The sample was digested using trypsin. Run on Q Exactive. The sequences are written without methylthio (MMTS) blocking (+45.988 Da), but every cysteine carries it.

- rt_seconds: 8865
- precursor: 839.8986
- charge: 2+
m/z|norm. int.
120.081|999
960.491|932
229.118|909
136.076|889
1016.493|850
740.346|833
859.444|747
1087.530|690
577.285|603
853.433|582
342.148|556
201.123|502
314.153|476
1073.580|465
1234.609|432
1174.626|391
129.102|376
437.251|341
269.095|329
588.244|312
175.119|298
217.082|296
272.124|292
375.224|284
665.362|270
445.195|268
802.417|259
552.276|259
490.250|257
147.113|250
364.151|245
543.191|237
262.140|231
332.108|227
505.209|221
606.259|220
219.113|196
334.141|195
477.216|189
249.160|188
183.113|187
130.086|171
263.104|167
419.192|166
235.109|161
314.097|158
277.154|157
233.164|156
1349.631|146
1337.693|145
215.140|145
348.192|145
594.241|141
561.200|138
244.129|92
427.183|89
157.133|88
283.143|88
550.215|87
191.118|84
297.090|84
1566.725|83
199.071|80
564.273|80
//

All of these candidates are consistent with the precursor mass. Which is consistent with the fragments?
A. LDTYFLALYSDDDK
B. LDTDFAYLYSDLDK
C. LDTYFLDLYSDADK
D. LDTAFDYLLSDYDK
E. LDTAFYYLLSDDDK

Answer: B
Matched fragment ions of the b and y series: 4 for A, 13 for B, 4 for C, 7 for D and 4 for E.

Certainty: near certain, 99%
Fragment annotation: y(1) (147.113) | y(2) (262.140) | y(3) (375.224) | y(4) (490.250) | y(5) (577.285) | y(6) (740.346) | y(7) (853.433) | y(8) (1016.493) | y(9) (1087.530) | y(10) (1234.609) | y(11) (1349.631) | b(2) (229.118) | b(4) (445.195) | y(1)-H2O (129.102) | y(1)-NH3 (130.086) | y(2)-H2O (244.129) | b(4)-H2O (427.183) | a(2) (201.123) | int(FA-CO) (191.118) | int(DT-H2O) (199.071) | int(DT) (217.082) | int(FA) (219.113) | int(AY) (235.109) | int(YL-CO) (249.160) | int(DF) (263.104) | int(YL) (277.154) | int(DTD-H2O) (314.097) | int(DTD) (332.108) | int(DFA) (334.141) | int(AYL) (348.192) | int(TDF) (364.151) | Imm-F (120.081) | Imm-Y (136.076)